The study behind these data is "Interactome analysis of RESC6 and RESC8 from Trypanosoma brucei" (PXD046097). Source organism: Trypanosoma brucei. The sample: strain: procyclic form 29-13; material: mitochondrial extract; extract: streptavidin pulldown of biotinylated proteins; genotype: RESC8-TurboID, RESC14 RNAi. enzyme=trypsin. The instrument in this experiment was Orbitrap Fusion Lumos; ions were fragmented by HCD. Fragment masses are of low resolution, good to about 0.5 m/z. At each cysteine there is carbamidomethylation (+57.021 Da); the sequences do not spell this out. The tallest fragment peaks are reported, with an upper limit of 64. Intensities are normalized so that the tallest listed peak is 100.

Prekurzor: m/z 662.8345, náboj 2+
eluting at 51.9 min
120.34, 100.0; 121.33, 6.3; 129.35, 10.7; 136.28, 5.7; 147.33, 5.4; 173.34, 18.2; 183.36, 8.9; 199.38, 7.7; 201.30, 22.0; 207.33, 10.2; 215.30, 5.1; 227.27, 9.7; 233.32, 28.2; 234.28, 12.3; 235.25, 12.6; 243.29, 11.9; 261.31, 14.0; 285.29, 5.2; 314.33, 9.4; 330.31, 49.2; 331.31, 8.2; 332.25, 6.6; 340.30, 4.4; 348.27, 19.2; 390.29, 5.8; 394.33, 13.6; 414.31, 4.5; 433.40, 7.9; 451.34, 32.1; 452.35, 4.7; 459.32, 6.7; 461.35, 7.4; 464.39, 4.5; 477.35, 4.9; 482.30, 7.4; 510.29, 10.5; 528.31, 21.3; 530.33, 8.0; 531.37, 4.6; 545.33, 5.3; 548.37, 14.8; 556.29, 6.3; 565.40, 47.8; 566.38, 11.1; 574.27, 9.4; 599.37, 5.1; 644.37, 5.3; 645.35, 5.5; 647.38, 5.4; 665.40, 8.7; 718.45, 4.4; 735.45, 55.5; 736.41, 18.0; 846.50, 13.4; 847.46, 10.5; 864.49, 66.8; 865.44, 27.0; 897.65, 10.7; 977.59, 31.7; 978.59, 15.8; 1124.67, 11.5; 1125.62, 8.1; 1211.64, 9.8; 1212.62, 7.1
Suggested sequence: LSFLEAVNGCSK
Certainty: very strong
Mods: only the fixed ones
Bond coverage: 10 of 11
Source protein: Chaperone protein DNAJ, putative (Tb09.211.0330, Q38EC6)
Protein's organism: Trypanosoma brucei
Residues whose order the peaks leave open: A6-V7
Peaks accounted for: 120.34 -> imm. F, 864.49 -> y8+, 735.45 -> y7+, 330.31 -> b3-H2O+, 565.40 -> y5+, 451.34 -> y4+, 977.59 -> y9+, 865.44 -> y8+ isotope, 201.30 -> b2+, 348.27 -> b3+, 173.34 -> a2+, 736.41 -> y7+ isotope, 978.59 -> y9+ isotope, 548.37 -> y5-NH3+, 394.33 -> y3+, 846.50 -> y8-H2O+, 234.28 -> y2+, 1124.67 -> y10+, 566.38 -> y5+ isotope, 1211.64 -> y11+, 183.36 -> b2-H2O+, 1125.62 -> y10+ isotope, 461.35 -> b4+, 1212.62 -> y11+ isotope, 647.38 -> y6-NH3+, 147.33 -> y1+, 452.35 -> y4+ isotope, 718.45 -> y7-NH3+